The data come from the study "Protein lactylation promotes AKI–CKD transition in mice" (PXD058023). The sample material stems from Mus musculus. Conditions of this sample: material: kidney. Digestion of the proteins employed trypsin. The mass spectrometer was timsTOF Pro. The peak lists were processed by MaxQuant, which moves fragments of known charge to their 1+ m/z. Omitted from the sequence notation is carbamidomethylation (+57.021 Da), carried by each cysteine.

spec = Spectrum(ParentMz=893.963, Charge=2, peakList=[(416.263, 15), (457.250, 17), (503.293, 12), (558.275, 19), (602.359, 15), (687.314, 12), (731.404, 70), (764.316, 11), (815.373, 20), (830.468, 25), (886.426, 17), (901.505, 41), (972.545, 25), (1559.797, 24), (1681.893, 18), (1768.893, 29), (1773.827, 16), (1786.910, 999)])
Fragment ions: 416.263 -> y(3), 503.293 -> y(4), 602.359 -> y(5), 731.404 -> y(6), 830.468 -> y(7), 901.505 -> y(8), 972.545 -> y(9), 558.275 -> b(4), 815.373 -> b(6), 886.426 -> b(7), 1786.910 -> prec
Top candidate: K(+72.02)EIDQEAAVEVSQLR (confidence 90%)
Calculated monoisotopic mass: 1785.9109 Da | Neutral mass: 1785.911 Da | Residues whose order the peaks leave open: K1-D4, Q5-E6, Q13-R15